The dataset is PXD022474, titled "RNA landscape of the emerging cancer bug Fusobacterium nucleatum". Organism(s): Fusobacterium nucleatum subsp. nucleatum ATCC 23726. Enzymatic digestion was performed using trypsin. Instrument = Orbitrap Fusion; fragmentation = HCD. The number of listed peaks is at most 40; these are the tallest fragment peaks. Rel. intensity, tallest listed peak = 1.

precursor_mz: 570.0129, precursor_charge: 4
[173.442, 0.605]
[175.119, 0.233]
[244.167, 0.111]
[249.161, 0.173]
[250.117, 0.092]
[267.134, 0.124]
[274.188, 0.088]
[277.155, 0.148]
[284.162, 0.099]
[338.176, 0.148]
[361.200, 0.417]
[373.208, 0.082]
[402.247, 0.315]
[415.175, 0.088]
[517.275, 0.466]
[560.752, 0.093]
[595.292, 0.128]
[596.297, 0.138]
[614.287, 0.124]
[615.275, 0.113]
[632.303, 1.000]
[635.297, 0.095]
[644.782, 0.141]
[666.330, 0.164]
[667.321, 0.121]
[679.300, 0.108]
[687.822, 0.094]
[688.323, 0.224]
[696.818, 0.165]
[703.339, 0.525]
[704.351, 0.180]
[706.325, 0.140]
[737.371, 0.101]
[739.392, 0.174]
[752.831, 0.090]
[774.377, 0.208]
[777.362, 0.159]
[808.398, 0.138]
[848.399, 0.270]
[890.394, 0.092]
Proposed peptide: NYHTLM(ox)NPK(cm)DSQAADDQVR (0.70); else another sequence or form (0.30)
Measured neutral mass: 2276.022 Da
Fragment assignments: 175.119 y1 | 250.117 a2 | 274.188 y2 | 284.162 internal PK(cm) | 402.247 y3 | 415.175 b3 | 517.275 y4 | 614.287 y5-H2O | 615.275 y5-NH3 | 632.303 y5 | 644.782 b10^2 | 679.300 b11-H2O^2 | 703.339 y6 | 774.377 y7 | 890.394 b7